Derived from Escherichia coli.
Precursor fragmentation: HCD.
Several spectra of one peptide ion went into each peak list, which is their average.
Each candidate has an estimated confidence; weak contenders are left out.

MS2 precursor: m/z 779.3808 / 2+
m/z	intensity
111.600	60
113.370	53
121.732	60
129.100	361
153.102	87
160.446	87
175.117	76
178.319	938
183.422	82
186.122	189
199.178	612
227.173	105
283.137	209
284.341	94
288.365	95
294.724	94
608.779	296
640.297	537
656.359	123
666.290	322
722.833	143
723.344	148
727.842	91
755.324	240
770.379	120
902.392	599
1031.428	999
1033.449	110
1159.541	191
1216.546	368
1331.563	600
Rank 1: LIDGKEFDNSYTR [99%]
PTMs: none | Bonds covered: 8 of 12 | Protein: FKBP-type peptidyl-prolyl cis-trans isomerase FkpA (fkpA, P45523) | Protein positions: 175-187 | Species: Escherichia coli | Stretches of unproven order: G4-K5, N9-T12
Explained peaks: y1 175.117 | internal-GK 186.122 | a2 199.178 | b2 227.173 | y10 2+ 608.779 | y5 640.297 | b6 656.359 | y11 2+ 666.290 | y12 2+ 722.833 | y12 2+ 13C 723.344 | y6 755.324 | y7 902.392 | y8 1031.428 | y10 1216.546 | y11 1331.563